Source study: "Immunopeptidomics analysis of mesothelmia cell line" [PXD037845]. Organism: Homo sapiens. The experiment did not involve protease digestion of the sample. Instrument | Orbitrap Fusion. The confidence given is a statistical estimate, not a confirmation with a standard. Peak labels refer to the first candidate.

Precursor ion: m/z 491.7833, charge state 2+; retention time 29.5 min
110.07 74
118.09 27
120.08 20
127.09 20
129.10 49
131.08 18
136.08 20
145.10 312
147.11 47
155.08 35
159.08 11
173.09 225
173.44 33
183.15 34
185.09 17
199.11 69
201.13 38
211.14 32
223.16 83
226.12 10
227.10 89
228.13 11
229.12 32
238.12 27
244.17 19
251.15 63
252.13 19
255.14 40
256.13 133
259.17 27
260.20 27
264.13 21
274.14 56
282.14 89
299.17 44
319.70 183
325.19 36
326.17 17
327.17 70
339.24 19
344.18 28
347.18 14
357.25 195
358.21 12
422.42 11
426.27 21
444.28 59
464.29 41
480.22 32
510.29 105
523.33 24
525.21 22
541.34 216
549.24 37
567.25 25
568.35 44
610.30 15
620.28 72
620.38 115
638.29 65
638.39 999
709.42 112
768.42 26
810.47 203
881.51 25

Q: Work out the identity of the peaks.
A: y(1) 147.11 | y(2) 260.20 | y(3) 357.25 | y(4) 444.28 | y(5) 541.34 | y(6) 638.39 | y(6)²⁺ 319.70 | y(7) 709.42 | y(8) 810.47 | y(9) 881.51 | b(2) 173.09 | b(3) 274.14 | y(1)-H2O 129.10 | y(3)-H2O 339.24 | y(4)-H2O 426.27 | y(5)-H2O 523.33 | y(6)-H2O 620.38 | b(2)-H2O 155.08 | b(3)-H2O 256.13 | b(4)-H2O 327.17 | a(2) 145.10 | internal PL-CO 183.15 | internal PS 185.09 | internal PL 211.14 | internal PPS-H2O 264.13 | internal PPS 282.14

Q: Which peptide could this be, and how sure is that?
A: TATAPPSPLK
Estimated confidence: 0.99
Likely interfering peptide: HINDSAPEV (2+), giving y(1) 118.09 | b(2) 251.15 | y(3) 344.18 | b(4) 480.22 | b(5) 567.25 | b(6) 638.29